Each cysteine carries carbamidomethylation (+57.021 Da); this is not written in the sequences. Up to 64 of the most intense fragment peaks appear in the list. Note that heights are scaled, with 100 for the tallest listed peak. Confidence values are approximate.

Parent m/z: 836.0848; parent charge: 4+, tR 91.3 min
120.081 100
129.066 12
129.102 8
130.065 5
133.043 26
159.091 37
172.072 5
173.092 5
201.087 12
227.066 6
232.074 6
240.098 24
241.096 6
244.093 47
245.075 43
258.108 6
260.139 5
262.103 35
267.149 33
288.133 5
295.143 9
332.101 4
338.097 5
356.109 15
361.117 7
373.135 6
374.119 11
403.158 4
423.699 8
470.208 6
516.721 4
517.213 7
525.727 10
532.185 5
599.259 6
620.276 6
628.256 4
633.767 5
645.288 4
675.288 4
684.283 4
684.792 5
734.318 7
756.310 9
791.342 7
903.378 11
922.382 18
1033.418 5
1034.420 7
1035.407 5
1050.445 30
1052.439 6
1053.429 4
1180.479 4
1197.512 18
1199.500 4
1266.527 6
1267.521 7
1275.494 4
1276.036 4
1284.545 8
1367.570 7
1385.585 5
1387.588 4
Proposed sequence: FFTSHNGMQFSTWDNDNDKFEGNCAEQD
Chance of being right: 90%
Runners-up: none in contention
Modified residues: only the fixed ones
Theoretical neutral mass: 3340.3098 Da
Precursor error: +0.1 ppm
Share of listed intensity explained: 80%
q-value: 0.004
Source protein: Fibrinogen gamma chain (FGG, P02679)
Organism: Homo sapiens
Peptide ends: one end was not made by the enzyme
Residues the ladder does not order: T3-H5, W13-E26, Q27-D28
What each peak is: imm F = 120.081, y2-H2O = 244.093, y2-NH3 = 245.075, imm W = 159.091, y2 = 262.103, a2 = 267.149, b9 = 1050.445, imm C(cam) = 133.043, int. EQ-H2O = 240.098, b8 = 922.382, b10 = 1197.512, int. AE = 201.087, y3-NH3 = 374.119, b9^2 = 525.727, b2 = 295.143, b11 = 1284.545, b12-H2O = 1367.570, int. CAE = 361.117, b6 = 734.318, b11-NH3 = 1267.521, b7 = 791.342, b9-NH3^2 = 517.213, b5 = 620.276, b11-H2O = 1266.527, y3-H2O = 373.135, int. EQ = 258.108, int. CA = 232.074, b10^2 = 599.259, b11-H2O^2 = 633.767, int. NG = 172.072, int. TW-CO = 260.139, int. AE-CO = 173.092, b12 = 1385.585, int. TW = 288.133, b9-NH3 = 1033.418, b12-NH3^2 = 684.792, b9-H2O^2 = 516.721, b12-H2O^2 = 684.283, int. TWD = 403.158, b10-NH3 = 1180.479, int. GNC = 332.101

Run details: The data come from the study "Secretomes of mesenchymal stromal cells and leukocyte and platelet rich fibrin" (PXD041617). The sample was prepared from Homo sapiens. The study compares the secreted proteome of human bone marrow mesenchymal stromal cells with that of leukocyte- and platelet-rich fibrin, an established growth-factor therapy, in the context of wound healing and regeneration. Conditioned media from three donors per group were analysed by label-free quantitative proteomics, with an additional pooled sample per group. Recorded for this sample: material: L-PRF conditioned medium; extract: conditioned medium, 3 kDa ultrafiltration. Proteolytic enzyme: trypsin. The mass spectrometer used was LTQ Orbitrap Elite, with HCD as the fragmentation method.